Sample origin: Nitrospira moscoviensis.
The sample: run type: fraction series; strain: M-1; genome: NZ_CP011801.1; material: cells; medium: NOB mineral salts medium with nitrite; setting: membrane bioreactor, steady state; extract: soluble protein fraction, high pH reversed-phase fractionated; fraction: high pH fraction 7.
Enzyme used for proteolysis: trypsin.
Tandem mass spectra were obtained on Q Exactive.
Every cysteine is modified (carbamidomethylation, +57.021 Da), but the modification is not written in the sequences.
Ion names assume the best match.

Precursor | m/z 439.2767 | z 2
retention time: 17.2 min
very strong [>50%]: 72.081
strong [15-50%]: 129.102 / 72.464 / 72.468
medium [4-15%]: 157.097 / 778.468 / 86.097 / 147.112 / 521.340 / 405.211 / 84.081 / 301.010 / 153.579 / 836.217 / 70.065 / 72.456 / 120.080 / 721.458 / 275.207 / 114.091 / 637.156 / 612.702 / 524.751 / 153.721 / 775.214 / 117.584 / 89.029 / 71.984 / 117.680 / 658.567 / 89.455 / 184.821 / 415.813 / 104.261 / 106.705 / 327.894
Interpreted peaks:
mz,ion
147.112,y1 +K
275.207,y2 +K
521.340,y4 +FV
721.458,y6 +SL
157.097,b2 +VG
129.102,a2
405.211,int(GSLF)
72.081,imm(V)
84.081,imm(K-17)
86.097,imm(L/I)
120.080,imm(F)
Putative peptide: VGSLFVKK (very high)
PTMs: none | Molecular formula: C42H72N10O10 | Error: -5.1 ppm | Matched intensity: 52% | Cleavages seen: 4 of 7 | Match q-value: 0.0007 | Neutral mass: 876.539 Da | Residues the ladder does not order: V1-G2, S3-L4, F5-V6